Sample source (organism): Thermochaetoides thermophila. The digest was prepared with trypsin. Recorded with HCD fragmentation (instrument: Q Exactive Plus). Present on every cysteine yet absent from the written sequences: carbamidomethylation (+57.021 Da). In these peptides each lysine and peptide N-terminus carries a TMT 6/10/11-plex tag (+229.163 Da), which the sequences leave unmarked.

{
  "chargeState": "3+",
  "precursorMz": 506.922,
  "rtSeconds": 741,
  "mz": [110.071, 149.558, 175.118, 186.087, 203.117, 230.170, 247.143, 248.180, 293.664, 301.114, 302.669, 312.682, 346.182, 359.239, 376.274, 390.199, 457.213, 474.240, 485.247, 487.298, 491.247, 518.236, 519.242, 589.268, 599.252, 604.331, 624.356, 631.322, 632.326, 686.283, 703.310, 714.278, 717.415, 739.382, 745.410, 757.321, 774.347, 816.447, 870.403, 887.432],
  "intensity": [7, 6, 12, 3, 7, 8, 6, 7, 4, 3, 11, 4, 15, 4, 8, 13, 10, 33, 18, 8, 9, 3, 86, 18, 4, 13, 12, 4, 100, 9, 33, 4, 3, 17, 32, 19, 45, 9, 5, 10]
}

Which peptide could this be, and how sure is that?
1) CEIIANDQGNR: confident

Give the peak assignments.
m/z 175.118: y1
m/z 186.087: int. AN
m/z 230.170: cleaved tag
m/z 301.114: int. AND
m/z 346.182: y3
m/z 390.199: b1
m/z 457.213: y4-NH3
m/z 474.240: y4
m/z 491.247: a2
m/z 519.242: b2
m/z 589.268: y5
m/z 604.331: a3
m/z 632.326: b3
m/z 686.283: y6-NH3
m/z 703.310: y6
m/z 717.415: a4
m/z 745.410: b4
m/z 757.321: y7-NH3
m/z 774.347: y7
m/z 816.447: b5
m/z 870.403: y8-NH3
m/z 887.432: y8

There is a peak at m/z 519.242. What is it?
Ion: b2. m/z: 519.242. Corresponds to the first 2 residues (CE), charge 1+.

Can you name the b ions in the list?
b1, b2, b3, b4 and b5.

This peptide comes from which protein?
Heat shock protein 70-like protein (CTHT_0007430, G0RYP6, Chaetomium thermophilum), residues 24 to 34.

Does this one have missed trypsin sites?
Missed cleavages: none.